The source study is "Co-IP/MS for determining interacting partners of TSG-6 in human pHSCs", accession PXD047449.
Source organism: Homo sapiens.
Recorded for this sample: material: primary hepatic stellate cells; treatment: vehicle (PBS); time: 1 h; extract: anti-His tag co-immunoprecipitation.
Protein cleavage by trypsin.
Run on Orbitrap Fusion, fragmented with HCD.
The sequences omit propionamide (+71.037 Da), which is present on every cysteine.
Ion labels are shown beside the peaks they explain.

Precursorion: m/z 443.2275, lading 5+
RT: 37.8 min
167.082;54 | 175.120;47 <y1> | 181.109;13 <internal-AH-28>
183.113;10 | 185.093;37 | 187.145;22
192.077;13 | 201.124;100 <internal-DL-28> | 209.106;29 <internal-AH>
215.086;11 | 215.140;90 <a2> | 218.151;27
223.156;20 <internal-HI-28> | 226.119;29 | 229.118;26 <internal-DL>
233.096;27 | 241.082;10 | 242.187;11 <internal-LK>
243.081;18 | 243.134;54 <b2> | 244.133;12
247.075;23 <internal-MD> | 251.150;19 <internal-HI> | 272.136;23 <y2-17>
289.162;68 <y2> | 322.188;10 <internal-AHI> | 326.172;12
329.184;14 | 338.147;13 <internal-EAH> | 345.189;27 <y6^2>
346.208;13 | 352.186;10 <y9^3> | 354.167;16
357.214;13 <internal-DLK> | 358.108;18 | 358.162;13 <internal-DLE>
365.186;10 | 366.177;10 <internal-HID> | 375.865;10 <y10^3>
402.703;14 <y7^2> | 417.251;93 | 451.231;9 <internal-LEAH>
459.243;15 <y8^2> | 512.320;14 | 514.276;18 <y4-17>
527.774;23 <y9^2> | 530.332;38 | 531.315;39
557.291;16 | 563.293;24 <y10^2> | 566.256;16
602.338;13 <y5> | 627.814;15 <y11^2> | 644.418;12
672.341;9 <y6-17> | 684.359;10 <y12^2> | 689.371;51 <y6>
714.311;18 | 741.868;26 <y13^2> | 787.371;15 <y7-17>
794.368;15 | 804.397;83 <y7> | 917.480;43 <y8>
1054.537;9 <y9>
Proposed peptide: LEMDLKDLEAHIDSANKNR
Conf.: confident, 99%
Molecular formula: C92H154N28O33S | Share of listed intensity explained: 62% | Backbone bonds with an ion: 12 of 18 | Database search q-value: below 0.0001 | Protein: Myosin-9 (MYH9, P35579) | Species: Homo sapiens | Neutral mass: 2211.101 Da